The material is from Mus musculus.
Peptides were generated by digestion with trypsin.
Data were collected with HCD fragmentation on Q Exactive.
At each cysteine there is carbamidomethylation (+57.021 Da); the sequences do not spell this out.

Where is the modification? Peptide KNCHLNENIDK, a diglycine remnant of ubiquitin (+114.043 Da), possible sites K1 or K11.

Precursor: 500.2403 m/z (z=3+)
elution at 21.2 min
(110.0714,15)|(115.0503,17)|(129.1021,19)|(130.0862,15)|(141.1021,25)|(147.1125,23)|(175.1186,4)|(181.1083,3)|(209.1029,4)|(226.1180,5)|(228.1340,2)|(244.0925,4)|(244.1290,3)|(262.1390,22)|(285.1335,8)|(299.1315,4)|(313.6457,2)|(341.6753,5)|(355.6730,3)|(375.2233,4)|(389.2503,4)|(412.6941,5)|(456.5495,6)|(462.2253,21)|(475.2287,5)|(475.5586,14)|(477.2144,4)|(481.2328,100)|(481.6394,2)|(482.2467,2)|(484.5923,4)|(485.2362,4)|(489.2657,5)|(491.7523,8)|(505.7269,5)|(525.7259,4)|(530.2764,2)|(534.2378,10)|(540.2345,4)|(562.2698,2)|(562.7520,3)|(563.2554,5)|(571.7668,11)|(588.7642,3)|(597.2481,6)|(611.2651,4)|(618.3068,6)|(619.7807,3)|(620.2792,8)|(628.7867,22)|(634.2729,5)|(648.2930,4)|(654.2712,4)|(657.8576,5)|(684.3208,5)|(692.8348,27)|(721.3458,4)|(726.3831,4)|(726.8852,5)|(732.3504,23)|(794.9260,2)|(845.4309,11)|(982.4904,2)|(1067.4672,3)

The peptide is K[GG]NCHLNENIDK; the site is K1. The ion evidence from y1 at 147.1125, y2 at 262.1390 and y9++ at 571.7668 matches a modified K1 and not a modification on K11.

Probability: 0.99
Fragment assignments: immonium H at 110.0714; y1-H2O at 129.1021; y1-NH3 at 130.0862; y1 at 147.1125; y2-H2O at 244.1290; y2 at 262.1390; y3 at 375.2233; y4 at 489.2657; y8++ at 491.7523; b7++ at 505.7269; b8++ at 562.7520; y9-NH3++ at 563.2554; y9++ at 571.7668; y5 at 618.3068; y10-H2O++ at 619.7807; y10-NH3++ at 620.2792; y10++ at 628.7867; b4 at 654.2712; y6 at 732.3504; y7 at 845.4309; y8 at 982.4904